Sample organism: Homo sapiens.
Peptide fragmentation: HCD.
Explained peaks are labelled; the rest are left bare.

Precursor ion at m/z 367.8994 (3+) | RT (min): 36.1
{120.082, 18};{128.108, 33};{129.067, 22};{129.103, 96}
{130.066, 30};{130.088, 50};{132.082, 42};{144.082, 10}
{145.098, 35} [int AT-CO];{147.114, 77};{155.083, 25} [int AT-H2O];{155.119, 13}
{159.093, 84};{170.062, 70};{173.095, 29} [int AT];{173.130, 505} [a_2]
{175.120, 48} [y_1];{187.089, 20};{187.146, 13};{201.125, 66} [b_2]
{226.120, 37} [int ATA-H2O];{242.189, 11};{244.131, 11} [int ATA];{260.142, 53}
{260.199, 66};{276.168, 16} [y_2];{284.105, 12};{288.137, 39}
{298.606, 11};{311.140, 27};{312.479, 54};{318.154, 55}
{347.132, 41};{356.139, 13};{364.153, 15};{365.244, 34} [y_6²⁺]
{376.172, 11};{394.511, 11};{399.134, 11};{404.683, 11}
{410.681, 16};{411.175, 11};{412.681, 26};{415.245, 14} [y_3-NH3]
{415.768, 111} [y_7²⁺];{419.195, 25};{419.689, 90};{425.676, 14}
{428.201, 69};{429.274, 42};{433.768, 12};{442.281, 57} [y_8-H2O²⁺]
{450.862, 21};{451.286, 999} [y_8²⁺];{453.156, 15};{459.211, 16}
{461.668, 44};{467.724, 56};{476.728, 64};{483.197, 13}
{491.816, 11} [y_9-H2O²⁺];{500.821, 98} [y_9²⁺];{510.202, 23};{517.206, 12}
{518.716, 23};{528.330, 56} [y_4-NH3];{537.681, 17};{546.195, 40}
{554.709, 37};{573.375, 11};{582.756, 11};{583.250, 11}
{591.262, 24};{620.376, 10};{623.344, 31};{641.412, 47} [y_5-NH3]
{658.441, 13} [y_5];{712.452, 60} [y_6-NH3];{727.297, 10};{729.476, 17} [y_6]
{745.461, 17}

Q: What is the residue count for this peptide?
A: Peptide length = 10 residues.

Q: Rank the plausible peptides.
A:
1. TVATALLRTR	0.99

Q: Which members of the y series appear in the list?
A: y1, y2, y5, y6, y7, y8 and y9.